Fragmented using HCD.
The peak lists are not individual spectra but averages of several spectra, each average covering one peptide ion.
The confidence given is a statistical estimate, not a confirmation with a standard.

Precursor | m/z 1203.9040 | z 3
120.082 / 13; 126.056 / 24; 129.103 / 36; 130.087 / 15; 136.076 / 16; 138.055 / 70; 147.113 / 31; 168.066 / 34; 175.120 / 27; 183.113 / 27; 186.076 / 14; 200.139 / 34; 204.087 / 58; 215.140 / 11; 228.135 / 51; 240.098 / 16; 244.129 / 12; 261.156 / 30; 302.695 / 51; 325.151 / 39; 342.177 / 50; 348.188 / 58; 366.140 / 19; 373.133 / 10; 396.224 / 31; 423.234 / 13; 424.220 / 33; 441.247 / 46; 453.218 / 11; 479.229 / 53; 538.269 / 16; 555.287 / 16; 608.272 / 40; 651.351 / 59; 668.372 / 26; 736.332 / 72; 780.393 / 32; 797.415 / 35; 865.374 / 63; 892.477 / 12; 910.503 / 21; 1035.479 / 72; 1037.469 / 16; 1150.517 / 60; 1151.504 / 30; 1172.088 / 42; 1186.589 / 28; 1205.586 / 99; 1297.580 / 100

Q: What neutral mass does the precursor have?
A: M = (m/z − 1.00728) × 3 = 3608.690 Da.

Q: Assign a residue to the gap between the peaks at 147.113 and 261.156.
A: The match is asparagine (N): gap 114.043, residue mass 114.043.

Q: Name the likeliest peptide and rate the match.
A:
1) QVNVNLELQQSSQNQVDSSTIFN(+0.98)GIEGAEMSNK - 99%

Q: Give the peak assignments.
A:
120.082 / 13 imm. F; 126.056 / 24 n/a; 129.103 / 36 y1-H2O; 130.087 / 15 y1-NH3; 136.076 / 16 n/a; 138.055 / 70 n/a; 147.113 / 31 y1; 168.066 / 34 n/a; 175.120 / 27 n/a; 183.113 / 27 n/a; 186.076 / 14 n/a; 200.139 / 34 a2; 204.087 / 58 n/a; 215.140 / 11 internal-TI; 228.135 / 51 b2; 240.098 / 16 n/a; 244.129 / 12 y2-NH3; 261.156 / 30 y2; 302.695 / 51 n/a; 325.151 / 39 b3-NH3; 342.177 / 50 b3; 348.188 / 58 y3; 366.140 / 19 n/a; 373.133 / 10 n/a; 396.224 / 31 n/a; 423.234 / 13 b4-H2O; 424.220 / 33 b4-NH3; 441.247 / 46 b4; 453.218 / 11 n/a; 479.229 / 53 y4; 538.269 / 16 b5-NH3; 555.287 / 16 b5; 608.272 / 40 y5; 651.351 / 59 b6-NH3; 668.372 / 26 b6; 736.332 / 72 y7; 780.393 / 32 b7-NH3; 797.415 / 35 b7; 865.374 / 63 y8; 892.477 / 12 n/a; 910.503 / 21 b8; 1035.479 / 72 y10; 1037.469 / 16 n/a; 1150.517 / 60 y11; 1151.504 / 30 y11 iso1; 1172.088 / 42 n/a; 1186.589 / 28 n/a; 1205.586 / 99 n/a; 1297.580 / 100 y12

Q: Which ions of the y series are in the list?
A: y1, y2, y3, y4, y5, y7, y8, y10, y11 and y12.